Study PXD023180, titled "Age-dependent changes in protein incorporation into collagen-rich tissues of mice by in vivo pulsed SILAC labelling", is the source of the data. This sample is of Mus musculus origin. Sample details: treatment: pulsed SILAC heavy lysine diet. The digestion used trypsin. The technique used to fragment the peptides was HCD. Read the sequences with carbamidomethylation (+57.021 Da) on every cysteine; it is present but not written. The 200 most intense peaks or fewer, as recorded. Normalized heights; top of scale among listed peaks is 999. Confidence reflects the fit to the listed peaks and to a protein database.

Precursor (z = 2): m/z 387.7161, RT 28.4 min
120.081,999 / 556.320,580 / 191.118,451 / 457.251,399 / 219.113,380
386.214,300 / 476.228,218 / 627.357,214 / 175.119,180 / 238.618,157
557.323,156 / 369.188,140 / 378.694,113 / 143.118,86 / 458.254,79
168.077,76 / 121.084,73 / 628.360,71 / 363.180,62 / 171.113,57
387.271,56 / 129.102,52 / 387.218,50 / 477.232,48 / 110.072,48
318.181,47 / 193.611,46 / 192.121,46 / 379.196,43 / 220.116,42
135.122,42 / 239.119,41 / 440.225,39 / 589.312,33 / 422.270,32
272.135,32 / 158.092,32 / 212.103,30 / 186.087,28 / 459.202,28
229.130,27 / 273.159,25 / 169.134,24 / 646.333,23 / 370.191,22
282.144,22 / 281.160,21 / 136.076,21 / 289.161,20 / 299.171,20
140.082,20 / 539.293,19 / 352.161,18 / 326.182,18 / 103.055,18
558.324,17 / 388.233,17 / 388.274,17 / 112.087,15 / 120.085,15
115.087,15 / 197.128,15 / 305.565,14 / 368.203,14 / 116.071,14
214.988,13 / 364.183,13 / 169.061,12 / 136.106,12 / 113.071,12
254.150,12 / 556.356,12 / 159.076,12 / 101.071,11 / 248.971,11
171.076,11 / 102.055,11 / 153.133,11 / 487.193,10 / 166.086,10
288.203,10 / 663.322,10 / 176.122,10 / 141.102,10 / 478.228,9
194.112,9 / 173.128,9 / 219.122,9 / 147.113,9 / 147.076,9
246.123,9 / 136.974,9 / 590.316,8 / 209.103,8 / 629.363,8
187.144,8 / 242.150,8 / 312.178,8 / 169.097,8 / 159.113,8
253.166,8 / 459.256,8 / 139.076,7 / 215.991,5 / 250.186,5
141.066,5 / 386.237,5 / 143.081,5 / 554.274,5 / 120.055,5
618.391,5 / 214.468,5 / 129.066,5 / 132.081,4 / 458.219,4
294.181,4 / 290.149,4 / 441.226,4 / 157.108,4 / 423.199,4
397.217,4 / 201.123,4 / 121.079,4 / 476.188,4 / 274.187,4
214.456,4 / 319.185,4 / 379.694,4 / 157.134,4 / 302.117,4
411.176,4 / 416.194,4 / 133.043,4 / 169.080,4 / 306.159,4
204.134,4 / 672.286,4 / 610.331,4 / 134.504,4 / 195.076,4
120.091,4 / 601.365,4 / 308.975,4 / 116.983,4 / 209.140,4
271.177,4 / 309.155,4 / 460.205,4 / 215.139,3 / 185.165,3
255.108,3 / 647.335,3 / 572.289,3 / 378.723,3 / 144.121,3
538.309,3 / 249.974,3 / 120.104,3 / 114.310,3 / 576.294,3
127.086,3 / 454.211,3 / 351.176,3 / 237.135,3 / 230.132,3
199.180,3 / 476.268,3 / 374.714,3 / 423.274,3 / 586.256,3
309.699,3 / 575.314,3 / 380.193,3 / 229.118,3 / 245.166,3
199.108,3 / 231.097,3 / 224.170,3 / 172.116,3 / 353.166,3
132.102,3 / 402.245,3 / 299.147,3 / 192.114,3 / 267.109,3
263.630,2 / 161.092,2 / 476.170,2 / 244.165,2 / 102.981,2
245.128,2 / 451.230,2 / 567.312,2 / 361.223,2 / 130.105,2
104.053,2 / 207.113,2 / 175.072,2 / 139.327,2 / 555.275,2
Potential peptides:
1. FAVAPNR (prob. 98%)
Modifications: none; Elemental formula: C35H55N11O9; Theoretical neutral mass: 773.4184 Da; Intensity explained: 63%; Bonds covered: 5 of 6; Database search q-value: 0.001; From protein: Collagen alpha-2(VI) chain (Col6a2, Q02788); Position in protein: 203-209; Protein's organism: Mus musculus; Neutral mass: 773.418 Da; Cleavage: one end was not made by the enzyme; Order not shown by the fragments: A4-P5
Labelled peaks:
* 175.119 = y1
* 289.161 = y2
* 457.251 = y4
* 229.130 = y4²⁺
* 556.320 = y5
* 627.357 = y6
* 219.113 = b2
* 318.181 = b3
* 157.108 = y1-H2O
* 158.092 = y1-NH3
* 272.135 = y2-NH3
* 368.203 = y3-H2O
* 369.188 = y3-NH3
* 440.225 = y4-NH3
* 539.293 = y5-NH3
* 610.331 = y6-NH3
* 191.118 = a2
* 141.102 = AP-CO internal
* 143.118 = AV-CO internal
* 169.097 = AP internal
* 171.113 = AV internal
* 212.103 = PN internal
* 242.150 = AVA internal
* 112.087 = imm. R-NH3
* 120.081 = imm. F
* 144.121 = AV-CO internal+i
* 172.116 = AV internal+i
* 176.122 = y1+i
* 192.121 = a2+i
* 220.116 = b2+i
* 319.185 = b3+i
* 370.191 = y3-NH3+i
* 441.226 = y4-NH3+i
* 458.254 = y4+i
* 459.256 = y4+2i
* 557.323 = y5+i
* 558.324 = y5+2i
* 628.360 = y6+i
* 629.363 = y6+2i